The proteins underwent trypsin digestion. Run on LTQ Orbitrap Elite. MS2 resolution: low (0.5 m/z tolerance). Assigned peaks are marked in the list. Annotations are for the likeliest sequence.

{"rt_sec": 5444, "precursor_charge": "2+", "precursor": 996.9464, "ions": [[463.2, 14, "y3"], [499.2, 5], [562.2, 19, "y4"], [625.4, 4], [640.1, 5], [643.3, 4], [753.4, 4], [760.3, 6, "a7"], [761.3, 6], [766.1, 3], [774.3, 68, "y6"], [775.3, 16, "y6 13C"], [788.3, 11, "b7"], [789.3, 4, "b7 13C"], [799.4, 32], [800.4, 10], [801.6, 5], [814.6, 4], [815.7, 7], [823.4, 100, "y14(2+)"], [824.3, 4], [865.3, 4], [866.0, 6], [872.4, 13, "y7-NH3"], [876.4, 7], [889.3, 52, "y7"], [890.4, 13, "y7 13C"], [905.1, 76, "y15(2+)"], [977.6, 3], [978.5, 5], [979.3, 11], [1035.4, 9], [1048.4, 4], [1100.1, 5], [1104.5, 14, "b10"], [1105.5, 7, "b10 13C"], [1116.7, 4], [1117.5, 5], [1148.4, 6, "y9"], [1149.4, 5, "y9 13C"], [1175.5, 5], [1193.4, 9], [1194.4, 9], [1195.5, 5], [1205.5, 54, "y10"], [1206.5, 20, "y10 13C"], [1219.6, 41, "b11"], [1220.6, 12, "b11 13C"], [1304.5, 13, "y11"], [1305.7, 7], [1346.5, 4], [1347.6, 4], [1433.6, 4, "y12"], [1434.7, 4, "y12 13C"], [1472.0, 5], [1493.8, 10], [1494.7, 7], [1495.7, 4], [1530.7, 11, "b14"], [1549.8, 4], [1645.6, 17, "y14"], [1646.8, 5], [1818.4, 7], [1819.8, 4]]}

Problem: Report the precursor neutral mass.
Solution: Applying (m/z − 1.00728) × 2 yields 1991.878 Da.

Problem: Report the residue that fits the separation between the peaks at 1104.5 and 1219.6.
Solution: Here the gap is 115.1, a match for aspartate (D) with its residue mass of 115.0.

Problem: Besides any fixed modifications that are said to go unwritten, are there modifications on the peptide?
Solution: Yes. To be listed: carbamidomethylation on C9 and carbamidomethylation on C15.

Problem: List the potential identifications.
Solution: ALYPDEVGC(cam)VDPDVC(cam)QR
Posterior probability: 99%

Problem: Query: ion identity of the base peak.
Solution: That peak, m/z 823.4, is y14(2+): the last 14 residues (PDEVGCVDPDVCQR), charge 2+.